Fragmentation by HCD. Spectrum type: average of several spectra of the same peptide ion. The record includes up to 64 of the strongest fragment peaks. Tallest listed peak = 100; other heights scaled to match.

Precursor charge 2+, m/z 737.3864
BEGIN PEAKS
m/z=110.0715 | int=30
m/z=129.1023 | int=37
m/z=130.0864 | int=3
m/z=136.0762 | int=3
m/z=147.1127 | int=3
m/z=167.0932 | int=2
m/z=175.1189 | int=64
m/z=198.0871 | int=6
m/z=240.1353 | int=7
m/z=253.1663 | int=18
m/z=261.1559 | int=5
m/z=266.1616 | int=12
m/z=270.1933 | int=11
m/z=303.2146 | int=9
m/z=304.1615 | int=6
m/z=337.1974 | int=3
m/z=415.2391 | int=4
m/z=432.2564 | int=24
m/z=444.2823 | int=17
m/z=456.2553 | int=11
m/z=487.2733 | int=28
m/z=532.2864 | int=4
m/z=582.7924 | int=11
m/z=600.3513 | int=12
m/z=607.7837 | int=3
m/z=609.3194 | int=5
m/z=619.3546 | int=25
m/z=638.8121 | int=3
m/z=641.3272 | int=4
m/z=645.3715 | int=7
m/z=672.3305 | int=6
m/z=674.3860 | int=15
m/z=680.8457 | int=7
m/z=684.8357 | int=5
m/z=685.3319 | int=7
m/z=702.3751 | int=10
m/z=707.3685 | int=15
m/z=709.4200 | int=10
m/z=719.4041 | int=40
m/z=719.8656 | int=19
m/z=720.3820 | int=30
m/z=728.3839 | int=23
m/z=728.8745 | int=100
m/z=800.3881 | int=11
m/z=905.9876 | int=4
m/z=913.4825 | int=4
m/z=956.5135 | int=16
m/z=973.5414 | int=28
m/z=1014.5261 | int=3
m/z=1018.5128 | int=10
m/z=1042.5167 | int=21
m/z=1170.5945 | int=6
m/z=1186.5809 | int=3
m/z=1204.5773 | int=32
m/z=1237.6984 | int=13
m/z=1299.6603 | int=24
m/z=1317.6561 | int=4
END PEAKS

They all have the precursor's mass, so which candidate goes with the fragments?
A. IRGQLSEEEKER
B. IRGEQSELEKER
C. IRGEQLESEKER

Candidate B.

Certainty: secure
Identified fragments:
- y1, 175.1189
- y2, 304.1615
- y3, 432.2564
- y5, 674.3860
- y8, 1018.5128
- y10, 1204.5773
- y11++, 680.8457
- b2, 270.1933
- b4, 456.2553
- b7, 800.3881
- b8, 913.4825
- b9, 1042.5167
- b10, 1170.5945
- b11, 1299.6603
- y10-H2O, 1186.5809
- y11-NH3++, 672.3305
- b2-NH3, 253.1663
- b11-H2O++, 641.3272
- a9, 1014.5261
- parent-H2O++, 728.3839
- parent-NH3++, 728.8745